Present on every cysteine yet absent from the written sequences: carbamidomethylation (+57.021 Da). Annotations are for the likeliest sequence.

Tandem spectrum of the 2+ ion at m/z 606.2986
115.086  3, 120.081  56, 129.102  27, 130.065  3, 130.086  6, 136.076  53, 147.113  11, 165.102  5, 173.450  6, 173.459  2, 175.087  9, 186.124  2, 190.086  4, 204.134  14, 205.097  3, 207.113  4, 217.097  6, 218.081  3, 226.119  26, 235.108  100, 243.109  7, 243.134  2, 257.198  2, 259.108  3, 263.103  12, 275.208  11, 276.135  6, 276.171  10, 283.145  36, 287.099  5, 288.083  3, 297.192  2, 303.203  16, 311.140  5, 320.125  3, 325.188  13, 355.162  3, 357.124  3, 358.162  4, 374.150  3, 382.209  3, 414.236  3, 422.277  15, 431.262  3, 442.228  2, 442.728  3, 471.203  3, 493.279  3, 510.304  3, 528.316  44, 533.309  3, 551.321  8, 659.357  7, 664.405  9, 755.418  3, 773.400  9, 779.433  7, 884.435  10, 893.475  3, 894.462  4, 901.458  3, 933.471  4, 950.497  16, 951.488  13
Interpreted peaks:
147.113  y1
204.134  y2
303.203  y3
431.262  y4
528.316  y5
659.357  y6
773.400  y7
901.458  y8
311.140  b2
129.102  y1-H2O
130.086  y1-NH3
186.124  y2-H2O
414.236  y4-NH3
884.435  y8-NH3
283.145  a2
226.119  PQ internal
243.109  QN internal
276.135  FQ internal
325.188  PQV internal
374.150  QNM internal
382.209  PQVG internal
471.203  QNMP internal
120.081  Imm-F
136.076  Imm-Y
Best match: YFQNMPQVGK (near certain)
Chemical formula: C55H82N14O15S | Theoretical neutral mass: 1210.5805 Da | Mass error: +1.8 ppm | Intensity explained: 55% | Backbone bonds with an ion: 8 of 9 | Species: Fusobacterium nucleatum | Neutral mass: 1210.583 Da | Order not fixed by the main ion series: Y1-F2
Apparently also in the isolation window: DFGNDIEFKK/2 at m/z 606.80, with b2 263.103, y2 275.208, b3 320.125, y3 422.277, y4 551.321, y5 664.405, y6 779.433, y7 893.475, y8 950.497

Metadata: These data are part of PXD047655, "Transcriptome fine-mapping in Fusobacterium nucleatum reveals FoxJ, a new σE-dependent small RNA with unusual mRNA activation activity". The biological material was derived from Fusobacterium nucleatum subsp. nucleatum ATCC 23726. The sample: strain: ATCC 23726; material: cells; genome: NZ_CP028109.1. Digestion of the proteins employed trypsin. Fragmentation was carried out by HCD, with Orbitrap Fusion as the instrument.